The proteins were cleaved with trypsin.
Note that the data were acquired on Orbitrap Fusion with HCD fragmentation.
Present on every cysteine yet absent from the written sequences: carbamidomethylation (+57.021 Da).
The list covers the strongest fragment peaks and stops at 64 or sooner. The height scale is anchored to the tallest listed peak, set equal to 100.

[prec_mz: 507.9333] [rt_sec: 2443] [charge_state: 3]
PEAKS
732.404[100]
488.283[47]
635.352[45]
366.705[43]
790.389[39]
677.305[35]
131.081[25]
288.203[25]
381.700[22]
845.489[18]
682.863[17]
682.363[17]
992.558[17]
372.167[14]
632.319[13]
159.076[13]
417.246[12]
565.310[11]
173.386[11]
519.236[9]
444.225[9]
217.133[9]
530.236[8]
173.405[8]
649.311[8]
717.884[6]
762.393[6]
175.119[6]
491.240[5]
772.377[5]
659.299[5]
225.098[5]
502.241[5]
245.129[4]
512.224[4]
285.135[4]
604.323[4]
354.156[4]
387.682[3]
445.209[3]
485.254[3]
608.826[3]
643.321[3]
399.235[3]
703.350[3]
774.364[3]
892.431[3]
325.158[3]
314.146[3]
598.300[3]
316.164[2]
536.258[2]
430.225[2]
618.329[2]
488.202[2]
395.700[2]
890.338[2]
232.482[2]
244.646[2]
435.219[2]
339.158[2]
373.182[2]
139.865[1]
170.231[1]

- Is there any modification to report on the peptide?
  No, none.

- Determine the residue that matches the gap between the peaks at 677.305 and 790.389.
  The separation is 113.084, consistent with leucine or isoleucine (L/I) at residue mass 113.084.

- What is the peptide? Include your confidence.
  {"SAFSHFLPFAEIR": 0.99}

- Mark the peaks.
  131.081 -> a2, 159.076 -> b2, 175.119 -> y1, 217.133 -> int(PF-CO), 225.098 -> int(SH), 244.646 -> y4^2+, 245.129 -> int(PF), 285.135 -> int(HF), 288.203 -> y2, 316.164 -> int(PFA), 339.158 -> b6^2+, 354.156 -> int(FSH-H2O), 366.705 -> y6^2+, 372.167 -> int(FSH), 395.700 -> b7^2+, 399.235 -> y3-H2O, 417.246 -> y3, 435.219 -> b8-H2O^2+, 444.225 -> b8^2+, 445.209 -> int(PFAE), 485.254 -> int(SHFL), 488.283 -> y4, 502.241 -> a5, 512.224 -> b5-H2O, 519.236 -> int(FSHF), 530.236 -> b5, 565.310 -> y9^2+, 608.826 -> y10^2+, 618.329 -> y5-NH3, 635.352 -> y5, 649.311 -> a6, 659.299 -> b6-H2O, 677.305 -> b6, 682.363 -> y11^2+, 682.863 -> y11^2+ isotope, 717.884 -> y12^2+, 732.404 -> y6, 762.393 -> a7, 772.377 -> b7-H2O, 790.389 -> b7, 845.489 -> y7, 992.558 -> y8

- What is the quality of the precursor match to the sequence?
  The theoretical value, m/z 507.9331, yields a relative error of +0.3 ppm.

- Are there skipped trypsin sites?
  No, none.

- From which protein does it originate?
  NAD-specific glutamate dehydrogenase (gdhB, A0A0D8FYP6), residues 237 to 249.

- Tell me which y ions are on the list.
  y1, y2, y3, y4, y5, y6, y7, y8, y9, y10, y11 and y12.